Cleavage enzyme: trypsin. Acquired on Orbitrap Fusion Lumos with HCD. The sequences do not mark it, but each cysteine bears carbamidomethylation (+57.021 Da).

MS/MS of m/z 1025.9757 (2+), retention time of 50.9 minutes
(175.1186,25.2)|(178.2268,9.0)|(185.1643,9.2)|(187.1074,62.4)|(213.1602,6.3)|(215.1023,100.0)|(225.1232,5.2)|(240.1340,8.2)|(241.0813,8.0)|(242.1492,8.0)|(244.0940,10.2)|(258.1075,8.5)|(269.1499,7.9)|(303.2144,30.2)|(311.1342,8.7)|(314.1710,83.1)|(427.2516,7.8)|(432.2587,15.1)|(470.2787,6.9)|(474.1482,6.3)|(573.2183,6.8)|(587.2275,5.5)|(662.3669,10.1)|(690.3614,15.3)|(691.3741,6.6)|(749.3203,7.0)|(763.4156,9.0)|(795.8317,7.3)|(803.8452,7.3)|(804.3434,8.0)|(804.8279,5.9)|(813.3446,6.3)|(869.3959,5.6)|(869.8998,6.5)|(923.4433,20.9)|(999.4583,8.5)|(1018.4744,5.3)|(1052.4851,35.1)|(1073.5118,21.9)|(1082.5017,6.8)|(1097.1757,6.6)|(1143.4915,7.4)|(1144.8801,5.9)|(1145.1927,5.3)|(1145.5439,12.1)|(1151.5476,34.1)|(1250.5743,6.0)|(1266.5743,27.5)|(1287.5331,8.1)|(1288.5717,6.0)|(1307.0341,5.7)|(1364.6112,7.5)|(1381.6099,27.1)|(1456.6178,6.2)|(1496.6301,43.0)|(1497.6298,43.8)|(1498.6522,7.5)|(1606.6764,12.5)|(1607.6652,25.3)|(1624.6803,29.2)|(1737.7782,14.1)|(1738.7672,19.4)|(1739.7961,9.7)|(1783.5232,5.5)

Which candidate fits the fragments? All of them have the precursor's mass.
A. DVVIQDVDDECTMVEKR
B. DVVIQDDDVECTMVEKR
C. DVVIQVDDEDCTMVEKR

B: DVVIQDDDVECTMVEKR. b and y ion matches: 16 for A, 18 for B and 13 for C.

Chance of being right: 99%
Explained peaks: 215.1023 b(2); 314.1710 b(3); 187.1074 a(2); 1497.6298 y(12) 13C; 1496.6301 y(12); 1052.4851 y(8); 1151.5476 y(9); 303.2144 y(2); 1624.6803 y(13); 1266.5743 y(10); 1381.6099 y(11); 1607.6652 y(13)-NH3; 175.1186 y(1); 923.4433 y(7); 1738.7672 y(14) 13C; 432.2587 y(3); 1737.7782 y(14); 1606.6764 y(13)-H2O; 244.0940 internal QD; 662.3669 y(5); 185.1643 internal VI-CO; 763.4156 y(6); 999.4583 b(9); 804.3434 y(13)-NH3 2+; 242.1492 internal IQ; 427.2516 b(4); 803.8452 y(13)-H2O 2+; 869.8998 y(14) 2+ 13C; 474.1482 internal QDDD; 213.1602 internal VI; 869.3959 y(14) 2+